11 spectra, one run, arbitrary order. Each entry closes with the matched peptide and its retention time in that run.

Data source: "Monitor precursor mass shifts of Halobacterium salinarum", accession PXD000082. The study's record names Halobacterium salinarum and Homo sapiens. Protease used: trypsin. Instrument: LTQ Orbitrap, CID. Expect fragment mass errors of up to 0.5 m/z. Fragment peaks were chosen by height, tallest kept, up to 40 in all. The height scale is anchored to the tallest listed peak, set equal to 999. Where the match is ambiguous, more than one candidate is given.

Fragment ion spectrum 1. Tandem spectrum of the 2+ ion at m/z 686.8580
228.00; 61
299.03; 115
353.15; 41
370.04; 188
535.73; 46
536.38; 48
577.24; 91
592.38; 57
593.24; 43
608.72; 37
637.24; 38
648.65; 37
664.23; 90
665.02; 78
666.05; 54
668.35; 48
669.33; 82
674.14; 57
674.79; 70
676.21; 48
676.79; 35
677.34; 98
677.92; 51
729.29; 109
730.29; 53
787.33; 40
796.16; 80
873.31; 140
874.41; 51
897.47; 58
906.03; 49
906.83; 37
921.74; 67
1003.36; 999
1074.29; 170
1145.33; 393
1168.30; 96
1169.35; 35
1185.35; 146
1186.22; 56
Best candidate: VQAAPDDVPVYAK [99%]
Fragment annotation:
b_2 228.00
b_3 299.03
b_4-NH3 353.15
b_4 370.04
y_5 577.24
y_12²⁺ 637.24
y_6 676.21
parent-H2O²⁺ 677.92
b_8 796.16
y_9 1003.36
y_10 1074.29
y_11 1145.33
tR = 19.6 min

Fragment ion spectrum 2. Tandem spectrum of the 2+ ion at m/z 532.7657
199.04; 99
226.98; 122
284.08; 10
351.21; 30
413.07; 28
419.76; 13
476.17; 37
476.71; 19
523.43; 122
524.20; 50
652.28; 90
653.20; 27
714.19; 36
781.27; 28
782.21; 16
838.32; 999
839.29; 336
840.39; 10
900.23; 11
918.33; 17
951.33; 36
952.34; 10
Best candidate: LLGEEGDGFK [99%]
Fragment annotation:
a_2 199.04
b_2 226.98
b_3 284.08
y_3 351.21
b_4 413.07
y_9²⁺ 476.17
y_6 652.28
y_6 M+1 653.20
b_7 714.19
y_7 781.27
y_7 M+1 782.21
y_8 838.32
y_8 M+1 839.29
b_9 918.33
y_9 951.33
y_9 M+1 952.34
tR = 22.0 min

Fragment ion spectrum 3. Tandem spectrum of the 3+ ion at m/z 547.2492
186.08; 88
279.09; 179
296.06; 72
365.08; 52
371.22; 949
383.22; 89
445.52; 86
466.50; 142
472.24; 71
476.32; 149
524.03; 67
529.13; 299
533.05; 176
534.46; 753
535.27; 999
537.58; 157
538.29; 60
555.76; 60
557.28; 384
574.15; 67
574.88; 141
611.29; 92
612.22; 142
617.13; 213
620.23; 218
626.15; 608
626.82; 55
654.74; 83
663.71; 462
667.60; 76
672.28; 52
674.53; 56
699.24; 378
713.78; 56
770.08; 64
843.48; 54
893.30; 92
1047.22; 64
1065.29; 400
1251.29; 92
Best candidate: EIASEHEDGDWPVR [99%]
Fragment annotation:
y_3²⁺ 186.08
y_4²⁺ 279.09
b_3-H2O 296.06
y_3 371.22
b_4-H2O 383.22
y_12³⁺ 466.50
y_9²⁺ 555.76
y_4 557.28
y_10-H2O²⁺ 611.29
y_10²⁺ 620.23
b_11-H2O²⁺ 626.15
y_11-H2O²⁺ 654.74
y_11²⁺ 663.71
y_5 672.28
y_12²⁺ 699.24
b_8-H2O 893.30
tR = 20.5 min

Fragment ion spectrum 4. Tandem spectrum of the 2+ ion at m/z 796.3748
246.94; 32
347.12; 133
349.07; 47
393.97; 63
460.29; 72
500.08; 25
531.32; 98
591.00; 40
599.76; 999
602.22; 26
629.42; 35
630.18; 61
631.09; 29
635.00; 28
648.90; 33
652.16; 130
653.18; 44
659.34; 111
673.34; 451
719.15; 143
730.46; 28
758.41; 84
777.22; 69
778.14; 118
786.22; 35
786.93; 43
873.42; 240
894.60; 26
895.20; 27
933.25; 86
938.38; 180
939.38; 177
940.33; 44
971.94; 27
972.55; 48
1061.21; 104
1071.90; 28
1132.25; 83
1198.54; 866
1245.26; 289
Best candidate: DMFPEVDVQAIGDR [99%]
Fragment annotation:
b_2 246.94
y_3 347.12
b_3 393.97
y_4 460.29
y_5 531.32
y_11²⁺ 599.76
b_5-H2O 602.22
y_6 659.34
y_12²⁺ 673.34
b_6 719.15
y_7 758.41
y_8 873.42
b_8 933.25
y_9 972.55
b_9 1061.21
b_10 1132.25
y_11 1198.54
b_11 1245.26
tR = 37.9 min

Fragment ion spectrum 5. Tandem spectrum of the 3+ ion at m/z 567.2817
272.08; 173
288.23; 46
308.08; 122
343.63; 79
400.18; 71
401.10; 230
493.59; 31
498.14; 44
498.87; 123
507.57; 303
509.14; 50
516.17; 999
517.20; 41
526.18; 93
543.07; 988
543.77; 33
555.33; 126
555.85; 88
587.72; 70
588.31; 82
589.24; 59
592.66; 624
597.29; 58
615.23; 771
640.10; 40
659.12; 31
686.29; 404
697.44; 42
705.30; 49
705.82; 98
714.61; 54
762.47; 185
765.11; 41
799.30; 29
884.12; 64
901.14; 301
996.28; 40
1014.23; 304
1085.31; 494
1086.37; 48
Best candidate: VAANAVMDELAVDEPR [99%]
Fragment annotation:
y_2 272.08
y_5²⁺ 308.08
y_6²⁺ 343.63
y_7²⁺ 400.18
y_3 401.10
b_10-H2O²⁺ 498.87
b_10²⁺ 507.57
b_6-NH3 509.14
y_4 516.17
y_4 M+1 517.20
b_6 526.18
b_11²⁺ 543.07
y_10²⁺ 587.72
b_12²⁺ 592.66
y_5-H2O 597.29
y_5 615.23
y_6 686.29
b_14-H2O²⁺ 705.82
y_7 799.30
b_11 1085.31
b_11 M+1 1086.37
tR = 33.7 min

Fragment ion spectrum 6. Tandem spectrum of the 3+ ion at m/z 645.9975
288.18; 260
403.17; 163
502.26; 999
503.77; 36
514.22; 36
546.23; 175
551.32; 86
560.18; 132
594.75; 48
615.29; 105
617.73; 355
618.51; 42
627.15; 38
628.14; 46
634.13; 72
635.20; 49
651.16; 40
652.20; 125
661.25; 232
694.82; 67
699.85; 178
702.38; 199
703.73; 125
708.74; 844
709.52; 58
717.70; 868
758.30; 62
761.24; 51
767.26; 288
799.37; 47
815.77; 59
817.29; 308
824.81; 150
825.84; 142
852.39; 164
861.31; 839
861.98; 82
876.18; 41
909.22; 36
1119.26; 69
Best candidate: TLAENAGHDPIDSLVDLR [99%]
Fragment annotation:
y_2 288.18
y_3 403.17
y_4 502.26
b_10²⁺ 503.77
y_9²⁺ 514.22
b_11-H2O²⁺ or y_15³⁺ 551.32
b_11²⁺ 560.18
y_5 615.29
b_12²⁺ 617.73
b_13-H2O²⁺ 652.20
b_13²⁺ 661.25
y_6 702.38
b_14-H2O²⁺ 708.74
b_14²⁺ 717.70
b_15-H2O²⁺ 758.30
y_14²⁺ 761.24
b_15²⁺ 767.26
y_7-H2O 799.37
b_16-H2O²⁺ 815.77
y_7 817.29
b_16²⁺ 824.81
y_16-H2O²⁺ 852.39
y_16²⁺ 861.31
tR = 35.4 min

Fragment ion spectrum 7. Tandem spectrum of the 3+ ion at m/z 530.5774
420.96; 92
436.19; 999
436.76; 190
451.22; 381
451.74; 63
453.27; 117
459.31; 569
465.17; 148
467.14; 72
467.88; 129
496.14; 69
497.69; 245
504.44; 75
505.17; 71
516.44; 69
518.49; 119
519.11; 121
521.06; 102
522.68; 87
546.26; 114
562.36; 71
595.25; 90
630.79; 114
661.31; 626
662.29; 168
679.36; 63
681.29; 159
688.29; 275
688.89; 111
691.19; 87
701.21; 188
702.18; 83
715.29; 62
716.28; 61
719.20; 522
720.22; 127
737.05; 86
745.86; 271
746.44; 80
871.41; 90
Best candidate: VDDHDHPIDELER [99%]
Fragment annotation:
y_7²⁺ 436.19
y_11³⁺ 459.31
b_8²⁺ 465.17
b_4 467.14
y_12³⁺ 497.69
b_9²⁺ 522.68
y_4 546.26
y_9²⁺ 562.36
y_10²⁺ 630.79
y_5 661.31
y_5 M+1 662.29
y_11-H2O²⁺ 679.36
y_11²⁺ 688.29
b_6 719.20
b_6 M+1 720.22
y_12²⁺ 745.86
y_7 871.41
tR = 17.0 min

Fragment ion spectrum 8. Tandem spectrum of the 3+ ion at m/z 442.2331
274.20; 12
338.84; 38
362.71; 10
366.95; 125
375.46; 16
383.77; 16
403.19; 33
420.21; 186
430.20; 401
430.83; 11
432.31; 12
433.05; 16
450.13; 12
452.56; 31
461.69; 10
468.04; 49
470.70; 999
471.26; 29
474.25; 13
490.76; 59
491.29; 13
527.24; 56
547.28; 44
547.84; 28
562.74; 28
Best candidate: EAALTDHLAEVR [99%]
Fragment annotation:
b_4-H2O 366.95
y_3 403.19
y_7²⁺ 420.21
y_8²⁺ 470.70
y_9²⁺ 527.24
y_10²⁺ 562.74
tR = 20.6 min

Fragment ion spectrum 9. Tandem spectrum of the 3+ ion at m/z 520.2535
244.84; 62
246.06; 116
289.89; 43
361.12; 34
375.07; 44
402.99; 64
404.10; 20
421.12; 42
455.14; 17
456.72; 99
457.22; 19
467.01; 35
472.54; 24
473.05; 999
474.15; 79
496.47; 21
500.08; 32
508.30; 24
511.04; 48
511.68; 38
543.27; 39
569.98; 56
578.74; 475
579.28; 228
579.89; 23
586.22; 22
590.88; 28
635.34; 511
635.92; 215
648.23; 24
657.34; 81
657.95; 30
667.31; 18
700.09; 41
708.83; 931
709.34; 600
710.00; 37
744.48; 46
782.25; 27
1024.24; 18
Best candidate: AAFIEDAHETIDAR [99%]
Fragment annotation:
y_2 246.06
y_3 361.12
b_4 402.99
b_4 M+1 404.10
y_7²⁺ 421.12
y_8²⁺ 456.72
y_12³⁺ 473.05
b_10²⁺ 543.27
y_10²⁺ 578.74
b_11-H2O²⁺ 590.88
y_11²⁺ 635.34
b_12-H2O²⁺ 648.23
b_12²⁺ 657.34
y_12²⁺ 708.83
y_13²⁺ 744.48
tR = 23.0 min

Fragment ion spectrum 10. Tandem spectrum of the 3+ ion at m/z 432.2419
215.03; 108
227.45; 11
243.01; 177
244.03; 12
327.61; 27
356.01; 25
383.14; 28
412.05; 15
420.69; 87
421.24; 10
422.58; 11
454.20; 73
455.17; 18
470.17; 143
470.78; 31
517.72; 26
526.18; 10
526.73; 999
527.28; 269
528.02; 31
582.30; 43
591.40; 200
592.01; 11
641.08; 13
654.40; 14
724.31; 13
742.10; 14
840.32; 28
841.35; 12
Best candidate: IELVADTVAAHR [99%]
Fragment annotation:
a_2 215.03
b_2 243.01
y_6²⁺ 327.61
b_3 356.01
y_3 383.14
y_8²⁺ 420.69
y_4 454.20
y_9²⁺ 470.17
y_10-H2O²⁺ 517.72
y_10²⁺ 526.73
y_11-H2O²⁺ 582.30
y_11²⁺ 591.40
y_8 840.32
tR = 21.5 min

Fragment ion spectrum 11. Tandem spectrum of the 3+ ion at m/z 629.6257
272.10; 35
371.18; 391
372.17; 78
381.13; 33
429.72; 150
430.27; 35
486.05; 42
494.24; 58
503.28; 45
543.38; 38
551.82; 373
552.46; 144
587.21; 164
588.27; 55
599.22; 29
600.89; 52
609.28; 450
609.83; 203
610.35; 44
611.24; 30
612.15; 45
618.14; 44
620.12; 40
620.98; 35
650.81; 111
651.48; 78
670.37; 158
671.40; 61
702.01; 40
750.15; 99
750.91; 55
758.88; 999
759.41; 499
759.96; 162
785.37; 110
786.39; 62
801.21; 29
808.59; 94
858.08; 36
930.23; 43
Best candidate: REWDRDEDDALDVPR [99%]
Fragment annotation:
y_2 272.10
y_3 371.18
b_6²⁺ 429.72
b_7²⁺ 494.24
b_8²⁺ 551.82
b_4 587.21
b_4 M+1 588.27
y_5 599.22
b_9²⁺ 609.28
y_11²⁺ 650.81
y_6 670.37
y_6 M+1 671.40
b_12-H2O²⁺ or b_12-NH3²⁺ 750.15
b_12²⁺ 758.88
y_7 785.37
y_7 M+1 786.39
b_13²⁺ 808.59
tR = 21.0 min